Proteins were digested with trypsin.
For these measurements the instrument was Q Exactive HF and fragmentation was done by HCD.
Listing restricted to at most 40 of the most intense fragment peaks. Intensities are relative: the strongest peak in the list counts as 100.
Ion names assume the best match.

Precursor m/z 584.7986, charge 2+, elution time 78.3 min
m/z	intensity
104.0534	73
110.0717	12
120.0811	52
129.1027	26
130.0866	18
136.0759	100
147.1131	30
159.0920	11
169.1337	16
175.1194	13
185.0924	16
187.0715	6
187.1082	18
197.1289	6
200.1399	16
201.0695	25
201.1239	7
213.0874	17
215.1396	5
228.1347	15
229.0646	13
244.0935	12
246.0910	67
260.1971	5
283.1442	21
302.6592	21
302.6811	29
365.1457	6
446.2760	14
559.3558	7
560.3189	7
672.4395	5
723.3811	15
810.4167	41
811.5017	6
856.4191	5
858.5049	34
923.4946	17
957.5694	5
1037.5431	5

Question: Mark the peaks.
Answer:
147.1131 y1
260.1971 y2
446.2760 y3
560.3189 y4
723.3811 y5
810.4167 y6
923.4946 y7
1037.5431 y8
246.0910 b2
129.1027 y1-18
130.0866 y1-17
229.0646 b2-17
200.1399 int NI-28
201.1239 int IS
228.1347 int NI
365.1457 int SYN
104.0534 immonium M
136.0759 immonium Y
159.0920 immonium W

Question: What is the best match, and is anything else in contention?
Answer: MNISYNWLK
Posterior probability: 99%

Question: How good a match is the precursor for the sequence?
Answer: A theoretical m/z of 584.7946 puts the error at +6.8 ppm.

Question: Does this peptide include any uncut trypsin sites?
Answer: Zero missed sites.

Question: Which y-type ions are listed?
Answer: y1, y2, y3, y4, y5, y6, y7 and y8.

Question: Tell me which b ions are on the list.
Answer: b2.